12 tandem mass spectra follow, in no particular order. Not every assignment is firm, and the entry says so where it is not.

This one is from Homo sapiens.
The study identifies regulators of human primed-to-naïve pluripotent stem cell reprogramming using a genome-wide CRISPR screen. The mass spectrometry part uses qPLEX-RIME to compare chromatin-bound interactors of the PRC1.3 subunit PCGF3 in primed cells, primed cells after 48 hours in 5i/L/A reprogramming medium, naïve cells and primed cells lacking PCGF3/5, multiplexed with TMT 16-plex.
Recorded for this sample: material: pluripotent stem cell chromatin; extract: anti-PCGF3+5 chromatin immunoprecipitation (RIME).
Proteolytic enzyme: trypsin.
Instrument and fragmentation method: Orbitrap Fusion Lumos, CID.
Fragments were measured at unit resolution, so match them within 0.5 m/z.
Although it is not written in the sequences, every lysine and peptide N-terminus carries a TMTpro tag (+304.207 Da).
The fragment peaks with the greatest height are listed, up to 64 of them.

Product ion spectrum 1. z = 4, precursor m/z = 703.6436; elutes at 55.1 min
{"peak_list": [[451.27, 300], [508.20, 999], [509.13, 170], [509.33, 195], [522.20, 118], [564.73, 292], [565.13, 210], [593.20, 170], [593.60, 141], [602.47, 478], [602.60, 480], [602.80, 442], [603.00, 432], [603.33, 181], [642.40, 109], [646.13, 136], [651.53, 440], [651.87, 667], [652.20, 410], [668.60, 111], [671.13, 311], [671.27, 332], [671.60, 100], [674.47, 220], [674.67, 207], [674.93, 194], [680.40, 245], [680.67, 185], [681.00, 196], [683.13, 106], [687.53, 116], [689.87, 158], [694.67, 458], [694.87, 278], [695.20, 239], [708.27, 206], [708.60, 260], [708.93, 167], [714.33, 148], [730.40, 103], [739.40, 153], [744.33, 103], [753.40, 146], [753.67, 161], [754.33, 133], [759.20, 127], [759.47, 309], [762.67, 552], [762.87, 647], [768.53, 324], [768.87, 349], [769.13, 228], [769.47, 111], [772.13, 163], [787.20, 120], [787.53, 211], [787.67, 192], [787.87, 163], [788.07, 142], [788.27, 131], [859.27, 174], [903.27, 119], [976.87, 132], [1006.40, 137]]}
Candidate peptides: {"NVTKDHIM[+15.9949]EIFSTYGK": "confident, 99%"}
Stretches of unproven order: N1-I10, S12-T13
Peaks accounted for: y1 451.27; y2 508.20; y2 13C 509.13; b10+++ 602.80; b11+++ 651.87; y3 671.27; b14+++ 768.87; y5 859.27; b11++ 976.87; y6 1006.40

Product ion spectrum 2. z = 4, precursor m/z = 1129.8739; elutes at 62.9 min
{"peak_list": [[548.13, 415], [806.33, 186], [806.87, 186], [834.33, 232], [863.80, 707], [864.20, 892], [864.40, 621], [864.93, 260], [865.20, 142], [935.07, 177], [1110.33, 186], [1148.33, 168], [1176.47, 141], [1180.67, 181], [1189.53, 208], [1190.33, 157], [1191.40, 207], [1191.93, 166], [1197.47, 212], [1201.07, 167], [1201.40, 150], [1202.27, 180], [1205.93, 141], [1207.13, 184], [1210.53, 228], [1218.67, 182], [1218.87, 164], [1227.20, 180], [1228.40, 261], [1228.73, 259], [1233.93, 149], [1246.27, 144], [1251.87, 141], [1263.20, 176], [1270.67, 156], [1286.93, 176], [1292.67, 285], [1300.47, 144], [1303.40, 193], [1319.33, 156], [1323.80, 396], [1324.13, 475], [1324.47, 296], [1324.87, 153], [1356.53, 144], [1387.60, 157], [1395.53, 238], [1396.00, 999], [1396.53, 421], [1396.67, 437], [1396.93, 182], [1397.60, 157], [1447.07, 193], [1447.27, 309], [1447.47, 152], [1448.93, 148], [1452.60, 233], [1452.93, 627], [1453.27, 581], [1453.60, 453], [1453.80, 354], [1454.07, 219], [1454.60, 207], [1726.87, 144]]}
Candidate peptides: {"NGFIQSLKDDPSQSANVLGEAQKLNDSQAPK": "probable, 90%"}
Stretches of unproven order: N1-Q5, L7-D9, P11-V17, L18-K23, L24-D26, S27-A29, P30-K31
Peaks accounted for: y2 548.13; b9++ 806.33; y5 834.33; b10++ 863.80; b5 864.40; y8 1176.47; y25+++ 1189.53; b17++ 1205.93; b26+++ 1228.40; b29+++ 1323.80; y21++ 1396.00; y22++ 1452.93; b10 or y24++ 1726.87

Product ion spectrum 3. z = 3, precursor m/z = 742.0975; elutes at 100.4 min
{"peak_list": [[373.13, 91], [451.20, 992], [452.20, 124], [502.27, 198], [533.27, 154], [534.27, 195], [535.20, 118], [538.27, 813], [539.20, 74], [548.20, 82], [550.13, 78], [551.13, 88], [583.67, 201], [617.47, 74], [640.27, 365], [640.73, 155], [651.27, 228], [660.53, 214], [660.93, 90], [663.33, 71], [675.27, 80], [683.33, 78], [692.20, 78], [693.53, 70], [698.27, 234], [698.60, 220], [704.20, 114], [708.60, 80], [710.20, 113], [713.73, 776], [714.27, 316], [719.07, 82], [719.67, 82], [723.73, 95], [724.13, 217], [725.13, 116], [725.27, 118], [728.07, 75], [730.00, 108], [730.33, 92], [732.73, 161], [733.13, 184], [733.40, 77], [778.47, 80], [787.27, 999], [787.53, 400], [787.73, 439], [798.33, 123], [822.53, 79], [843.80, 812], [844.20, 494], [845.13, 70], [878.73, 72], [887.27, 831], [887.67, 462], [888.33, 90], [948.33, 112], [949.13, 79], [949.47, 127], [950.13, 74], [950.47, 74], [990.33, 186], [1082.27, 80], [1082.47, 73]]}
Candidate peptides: {"LEIYEDVLFFLSK": "probable, 90%"}
Stretches of unproven order: L1-I3, Y4-D6
Peaks accounted for: y1 451.20; y1 13C 452.20; b6++ 534.27; y2 538.27; y2 13C 539.20; b7++ 583.67; b8++ 640.27; y3 651.27; b3 660.53; b9++ 713.73; b10-H2O++ 778.47; b10++ 787.27; y4 798.33; b11++ 843.80; b12++ 887.27

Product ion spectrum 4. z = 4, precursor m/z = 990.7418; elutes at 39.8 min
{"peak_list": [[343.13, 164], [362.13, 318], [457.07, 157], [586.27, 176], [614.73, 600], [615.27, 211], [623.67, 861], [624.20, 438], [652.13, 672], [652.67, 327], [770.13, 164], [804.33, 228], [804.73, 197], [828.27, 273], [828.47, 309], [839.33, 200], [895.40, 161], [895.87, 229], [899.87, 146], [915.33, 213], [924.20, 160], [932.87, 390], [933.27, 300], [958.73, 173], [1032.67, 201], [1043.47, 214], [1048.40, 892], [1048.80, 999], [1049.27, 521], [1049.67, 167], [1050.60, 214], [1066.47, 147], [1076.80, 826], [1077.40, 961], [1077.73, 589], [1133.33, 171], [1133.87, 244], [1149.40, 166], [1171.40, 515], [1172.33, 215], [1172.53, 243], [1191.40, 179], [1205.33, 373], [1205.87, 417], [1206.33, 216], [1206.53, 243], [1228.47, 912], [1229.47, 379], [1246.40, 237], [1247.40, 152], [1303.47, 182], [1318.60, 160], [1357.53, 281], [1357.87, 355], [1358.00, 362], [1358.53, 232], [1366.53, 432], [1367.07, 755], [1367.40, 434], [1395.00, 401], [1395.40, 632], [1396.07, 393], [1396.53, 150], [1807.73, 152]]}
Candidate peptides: {"GPPGSQSQQGPPQGSLGPPPQGGMQGPPGPQGQQNPAR": "probable, 90%"}
Stretches of unproven order: P2-Q6, P12-Q13, G14-L16, P18-G22, G23-Q25, P28-Q34, P36-R38
Peaks accounted for: y3 343.13; b1 362.13; y4 457.07; b9++ 586.27; y13++ 652.67; b6 828.47; b7 915.33; b8 1043.47; y21++ 1048.80; y22++ 1077.40; y23++ or b21-H2O++ 1133.87; y11 1149.40; b22++ 1171.40; y25++ 1205.87; b10 or y12-H2O 1228.47; y12 1246.40; y12 13C 1247.40; y13 1303.47; y27++ 1318.60; b26++ 1358.00; y28++ 1367.07; y29++ 1395.40; b16 1807.73

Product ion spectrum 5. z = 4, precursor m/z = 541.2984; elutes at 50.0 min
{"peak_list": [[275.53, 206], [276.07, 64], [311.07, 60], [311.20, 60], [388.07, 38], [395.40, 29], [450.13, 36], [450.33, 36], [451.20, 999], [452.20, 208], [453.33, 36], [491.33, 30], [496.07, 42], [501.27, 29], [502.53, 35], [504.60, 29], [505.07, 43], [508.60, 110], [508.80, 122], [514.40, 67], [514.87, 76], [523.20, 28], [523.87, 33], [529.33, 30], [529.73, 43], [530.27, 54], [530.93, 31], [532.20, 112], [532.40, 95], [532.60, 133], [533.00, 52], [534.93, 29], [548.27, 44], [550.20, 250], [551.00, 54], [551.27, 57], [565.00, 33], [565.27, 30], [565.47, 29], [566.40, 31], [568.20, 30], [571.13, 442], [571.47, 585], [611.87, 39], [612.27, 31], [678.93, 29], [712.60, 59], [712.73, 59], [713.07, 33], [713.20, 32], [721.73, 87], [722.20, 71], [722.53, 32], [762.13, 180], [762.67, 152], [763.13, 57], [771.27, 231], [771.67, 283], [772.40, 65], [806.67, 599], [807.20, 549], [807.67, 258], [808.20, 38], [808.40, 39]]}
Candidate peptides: {"WDDEPHISASVAVK": "probable, 90%"}
Stretches of unproven order: D2-V11
Peaks accounted for: y2++ 275.53; y1 451.20; y1 13C 452.20; b1 491.33; y2-H2O 532.20; y2 550.20; b10++ or y11++ 721.73; b11++ 771.67; b12++ 806.67

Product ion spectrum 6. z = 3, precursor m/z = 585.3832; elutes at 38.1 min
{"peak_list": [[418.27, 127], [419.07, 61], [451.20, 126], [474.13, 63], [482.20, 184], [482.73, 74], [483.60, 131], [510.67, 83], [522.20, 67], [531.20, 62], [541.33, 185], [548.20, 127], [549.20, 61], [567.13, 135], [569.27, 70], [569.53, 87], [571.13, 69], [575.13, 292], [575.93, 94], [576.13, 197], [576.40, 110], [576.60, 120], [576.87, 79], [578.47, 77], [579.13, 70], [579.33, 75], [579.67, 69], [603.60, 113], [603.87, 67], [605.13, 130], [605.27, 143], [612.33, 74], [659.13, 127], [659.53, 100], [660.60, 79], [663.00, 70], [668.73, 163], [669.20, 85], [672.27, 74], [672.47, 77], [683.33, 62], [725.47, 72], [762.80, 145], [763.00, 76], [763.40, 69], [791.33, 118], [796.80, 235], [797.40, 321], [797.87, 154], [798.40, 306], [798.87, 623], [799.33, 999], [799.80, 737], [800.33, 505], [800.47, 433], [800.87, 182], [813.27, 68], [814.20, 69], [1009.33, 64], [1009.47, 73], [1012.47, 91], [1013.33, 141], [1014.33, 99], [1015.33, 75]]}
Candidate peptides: {"LLKGEGPK": "confident, 99%"}
Stretches of unproven order: none
Peaks accounted for: b1 418.27; y1 451.20; b3++ 482.20; b4++ 510.67; y2 548.20; y2 13C 549.20; b5++ 575.13; y3 605.27; y6++ 612.33; y7++ 668.73; y5 791.33

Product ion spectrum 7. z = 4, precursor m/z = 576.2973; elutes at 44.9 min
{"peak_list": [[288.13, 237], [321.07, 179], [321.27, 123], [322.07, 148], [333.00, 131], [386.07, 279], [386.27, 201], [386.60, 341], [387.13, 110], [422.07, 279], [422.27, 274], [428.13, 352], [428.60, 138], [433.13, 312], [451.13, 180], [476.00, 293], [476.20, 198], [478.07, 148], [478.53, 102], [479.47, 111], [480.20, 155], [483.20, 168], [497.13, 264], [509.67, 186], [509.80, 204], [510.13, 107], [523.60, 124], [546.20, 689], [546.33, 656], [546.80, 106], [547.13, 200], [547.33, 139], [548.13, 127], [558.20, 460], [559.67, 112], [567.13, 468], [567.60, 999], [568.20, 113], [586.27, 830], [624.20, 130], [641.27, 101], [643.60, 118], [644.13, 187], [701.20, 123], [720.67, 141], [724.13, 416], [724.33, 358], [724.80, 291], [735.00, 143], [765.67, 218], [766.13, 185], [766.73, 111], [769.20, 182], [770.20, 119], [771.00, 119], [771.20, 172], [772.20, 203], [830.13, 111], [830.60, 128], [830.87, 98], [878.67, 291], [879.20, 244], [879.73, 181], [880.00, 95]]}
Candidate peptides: {"QLPEEDFRQPPEEDLR": "probable, 90%"}
Stretches of unproven order: P3-E4, D6-Q9, P10-D14, L15-R16
Peaks accounted for: y2 288.13; y3-NH3 386.07; y7++ 428.13; b1 433.13; b2 546.20; y14+++ 586.27; y5-NH3 or y10++ 644.13; y11++ 701.20; b9++ 724.13; y12++ 765.67

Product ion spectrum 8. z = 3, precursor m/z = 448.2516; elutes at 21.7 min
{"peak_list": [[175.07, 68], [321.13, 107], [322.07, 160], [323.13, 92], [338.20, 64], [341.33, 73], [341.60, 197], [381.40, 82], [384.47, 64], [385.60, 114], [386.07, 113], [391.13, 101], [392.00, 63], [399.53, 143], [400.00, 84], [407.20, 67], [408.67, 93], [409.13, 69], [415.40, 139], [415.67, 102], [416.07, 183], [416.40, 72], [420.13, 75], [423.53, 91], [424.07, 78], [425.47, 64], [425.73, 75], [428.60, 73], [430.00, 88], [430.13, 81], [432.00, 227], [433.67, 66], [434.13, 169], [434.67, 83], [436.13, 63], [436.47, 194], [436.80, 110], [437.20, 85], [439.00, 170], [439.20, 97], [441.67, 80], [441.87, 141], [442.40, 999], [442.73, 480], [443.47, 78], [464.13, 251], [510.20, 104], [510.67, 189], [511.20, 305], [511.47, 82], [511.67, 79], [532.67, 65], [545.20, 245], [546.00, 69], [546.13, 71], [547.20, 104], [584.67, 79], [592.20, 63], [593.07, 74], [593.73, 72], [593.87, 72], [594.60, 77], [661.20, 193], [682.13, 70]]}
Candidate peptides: {"ELNHEIQR": "probable, 95%"}
Stretches of unproven order: I6-Q7
Peaks accounted for: y1 175.07; y5++ 341.60; b4++ 399.53; y3 416.07; b1 434.13; precursor-H2O+++ 442.40; b5++ 464.13; y4 545.20; b2 547.20; b7++ 584.67; b3 661.20

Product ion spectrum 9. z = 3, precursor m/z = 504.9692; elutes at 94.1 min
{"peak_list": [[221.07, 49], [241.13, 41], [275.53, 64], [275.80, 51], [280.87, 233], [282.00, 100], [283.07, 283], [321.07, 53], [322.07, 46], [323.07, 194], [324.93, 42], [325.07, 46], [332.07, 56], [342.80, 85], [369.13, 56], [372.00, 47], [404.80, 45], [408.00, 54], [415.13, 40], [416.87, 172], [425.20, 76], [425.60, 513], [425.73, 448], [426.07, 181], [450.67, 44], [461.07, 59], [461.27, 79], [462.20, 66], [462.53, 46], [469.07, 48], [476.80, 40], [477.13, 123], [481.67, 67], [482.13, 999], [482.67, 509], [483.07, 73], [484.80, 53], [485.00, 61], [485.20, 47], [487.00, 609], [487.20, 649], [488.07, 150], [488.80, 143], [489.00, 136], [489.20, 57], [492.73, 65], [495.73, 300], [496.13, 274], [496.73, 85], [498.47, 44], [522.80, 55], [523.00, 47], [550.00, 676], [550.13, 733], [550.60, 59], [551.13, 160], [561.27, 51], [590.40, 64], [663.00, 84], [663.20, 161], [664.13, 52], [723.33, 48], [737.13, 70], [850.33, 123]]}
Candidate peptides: {"TIAFLLPMFR": "probable, 90%"}
Stretches of unproven order: T1-L5, P7-R10
Peaks accounted for: y5++ 332.07; b5-H2O++ 416.87; b5++ 425.60; b6++ 482.13; y4 550.13; y5 663.20; y5 13C 664.13; b5 850.33

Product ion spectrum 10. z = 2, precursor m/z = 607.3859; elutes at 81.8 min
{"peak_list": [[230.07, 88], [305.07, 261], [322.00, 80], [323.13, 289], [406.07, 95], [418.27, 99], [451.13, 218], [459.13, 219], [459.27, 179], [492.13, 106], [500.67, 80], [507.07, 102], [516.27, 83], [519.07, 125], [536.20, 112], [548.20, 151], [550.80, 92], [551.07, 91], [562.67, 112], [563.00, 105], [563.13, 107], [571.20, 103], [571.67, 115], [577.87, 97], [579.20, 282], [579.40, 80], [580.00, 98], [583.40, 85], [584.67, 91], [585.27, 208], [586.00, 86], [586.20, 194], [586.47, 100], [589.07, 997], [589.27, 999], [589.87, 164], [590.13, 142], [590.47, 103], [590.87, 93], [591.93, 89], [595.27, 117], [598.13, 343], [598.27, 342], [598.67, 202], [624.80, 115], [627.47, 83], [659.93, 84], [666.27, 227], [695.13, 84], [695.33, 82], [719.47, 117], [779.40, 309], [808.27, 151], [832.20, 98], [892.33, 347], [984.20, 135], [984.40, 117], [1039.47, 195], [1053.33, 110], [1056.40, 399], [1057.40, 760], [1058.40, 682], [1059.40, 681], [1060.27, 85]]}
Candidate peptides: {"TLFILFR": "confident, 99%"}
Stretches of unproven order: none
Peaks accounted for: y2 322.00; b1 406.07; b2 519.07; y4 548.20; precursor-H2O++ 598.13; b3 666.27; y5 695.13; b4 779.40; y6 808.27; b5 892.33; b6 1039.47

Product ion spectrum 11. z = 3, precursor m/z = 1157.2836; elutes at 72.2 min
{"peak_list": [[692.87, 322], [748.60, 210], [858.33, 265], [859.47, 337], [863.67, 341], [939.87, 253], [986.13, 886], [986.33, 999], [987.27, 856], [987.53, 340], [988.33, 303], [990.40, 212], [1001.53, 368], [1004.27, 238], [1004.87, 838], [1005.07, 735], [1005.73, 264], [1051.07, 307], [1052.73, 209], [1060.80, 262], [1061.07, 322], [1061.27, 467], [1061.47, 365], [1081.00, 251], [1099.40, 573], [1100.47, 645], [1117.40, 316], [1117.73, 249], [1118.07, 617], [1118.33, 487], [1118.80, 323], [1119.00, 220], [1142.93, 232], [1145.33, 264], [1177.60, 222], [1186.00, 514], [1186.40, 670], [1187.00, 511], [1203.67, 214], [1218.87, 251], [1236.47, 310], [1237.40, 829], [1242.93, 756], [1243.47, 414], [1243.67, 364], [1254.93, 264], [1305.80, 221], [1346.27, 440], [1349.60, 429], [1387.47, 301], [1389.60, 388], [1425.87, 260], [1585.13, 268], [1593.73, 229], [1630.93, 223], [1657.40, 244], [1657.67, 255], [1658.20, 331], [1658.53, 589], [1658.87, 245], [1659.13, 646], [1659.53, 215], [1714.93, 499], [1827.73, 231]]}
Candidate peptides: {"FNKEQQNAFYEILHLPNLTEEQR": "probable, 90%"}
Stretches of unproven order: F1-F9, P16-R23
Peaks accounted for: b9++ 858.33; b10++ 939.87; y8 986.33; b11++ 1004.87; b12++ 1061.27; y9 1099.40; b13++ 1118.07; b14-NH3++ or b14-H2O++ 1177.60; b14++ 1186.40; y10 1236.47; b15++ 1242.93; y11 1349.60

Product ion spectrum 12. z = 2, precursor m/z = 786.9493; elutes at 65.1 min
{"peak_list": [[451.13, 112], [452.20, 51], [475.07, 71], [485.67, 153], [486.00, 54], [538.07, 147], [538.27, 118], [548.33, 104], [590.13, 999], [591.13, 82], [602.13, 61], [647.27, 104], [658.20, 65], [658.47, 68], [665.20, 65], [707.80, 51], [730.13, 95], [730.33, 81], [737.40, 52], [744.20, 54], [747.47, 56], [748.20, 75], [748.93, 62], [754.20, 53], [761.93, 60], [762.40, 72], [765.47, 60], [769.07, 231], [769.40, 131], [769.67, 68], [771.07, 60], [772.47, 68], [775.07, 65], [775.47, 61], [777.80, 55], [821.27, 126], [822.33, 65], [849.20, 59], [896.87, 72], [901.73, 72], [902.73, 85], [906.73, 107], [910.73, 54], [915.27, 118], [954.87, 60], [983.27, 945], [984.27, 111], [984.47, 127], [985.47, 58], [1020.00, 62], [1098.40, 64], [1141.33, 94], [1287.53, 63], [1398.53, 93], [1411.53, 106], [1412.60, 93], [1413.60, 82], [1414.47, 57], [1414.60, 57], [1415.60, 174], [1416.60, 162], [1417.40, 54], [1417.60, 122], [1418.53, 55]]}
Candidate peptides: {"GLDPVEILQER": "unlikely, 25%", "other": "likely, 75%"}
Peaks accounted for: b2 475.07; b3 590.13; b3 13C 591.13; y5 658.20; precursor-H2O++ 777.80; b6 915.27; y8 983.27; y8 13C 984.27; y9 1098.40; b8 1141.33; b10 1398.53